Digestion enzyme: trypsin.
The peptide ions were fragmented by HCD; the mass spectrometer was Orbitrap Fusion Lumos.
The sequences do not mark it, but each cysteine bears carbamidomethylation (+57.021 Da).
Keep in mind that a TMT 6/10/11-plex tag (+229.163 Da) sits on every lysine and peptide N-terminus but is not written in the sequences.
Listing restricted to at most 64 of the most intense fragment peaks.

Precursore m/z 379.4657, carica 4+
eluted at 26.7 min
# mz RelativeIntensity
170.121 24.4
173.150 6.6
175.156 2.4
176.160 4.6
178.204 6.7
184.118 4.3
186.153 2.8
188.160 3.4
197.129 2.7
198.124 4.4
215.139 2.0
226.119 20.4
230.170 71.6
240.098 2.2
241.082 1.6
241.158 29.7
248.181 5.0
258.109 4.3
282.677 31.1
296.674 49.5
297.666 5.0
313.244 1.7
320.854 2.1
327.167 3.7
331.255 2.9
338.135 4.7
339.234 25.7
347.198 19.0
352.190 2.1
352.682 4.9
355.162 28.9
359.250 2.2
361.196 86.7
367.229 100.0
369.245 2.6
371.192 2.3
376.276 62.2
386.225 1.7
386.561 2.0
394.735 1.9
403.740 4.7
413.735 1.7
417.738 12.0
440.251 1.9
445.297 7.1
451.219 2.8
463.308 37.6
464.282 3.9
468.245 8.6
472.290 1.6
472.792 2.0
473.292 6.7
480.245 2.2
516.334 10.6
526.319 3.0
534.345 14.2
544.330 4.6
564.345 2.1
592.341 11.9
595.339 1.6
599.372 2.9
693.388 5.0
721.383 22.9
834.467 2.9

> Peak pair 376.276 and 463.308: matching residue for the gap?
The step is 87.032; serine (S) has residue mass 87.032 and matches it.

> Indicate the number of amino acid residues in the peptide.
Its length is 9 residues.

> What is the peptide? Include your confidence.
HPQELM(+15.99)ASK
Assignment confidence: confident
Close rivals: n/a

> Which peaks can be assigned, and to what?
367.229 -> b1, 361.196 -> b4 2+, 230.170 -> cleaved tag, 376.276 -> y1, 296.674 -> b3 2+, 463.308 -> y2, 355.162 -> int PQE, 339.234 -> a1, 721.383 -> b4, 226.119 -> int PQ, 534.345 -> y3, 417.738 -> b5 2+, 592.341 -> b3, 516.334 -> y3-H2O, 468.245 -> int PQEL, 445.297 -> y2-H2O, 693.388 -> a4, 352.682 -> b4-NH3 2+, 198.124 -> int PQ-CO, 258.109 -> int QE, 184.118 -> b1 2+, 464.282 -> b2, 834.467 -> b5, 371.192 -> int QEL, 359.250 -> y1-NH3, 240.098 -> int QE-H2O, 564.345 -> a3, 352.190 -> b4-H2O 2+

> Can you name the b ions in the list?
b1, b2, b3, b4 and b5.

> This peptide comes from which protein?
Pyrethroid hydrolase Ces2e (Ces2e, Q8BK48), residues 322 to 330.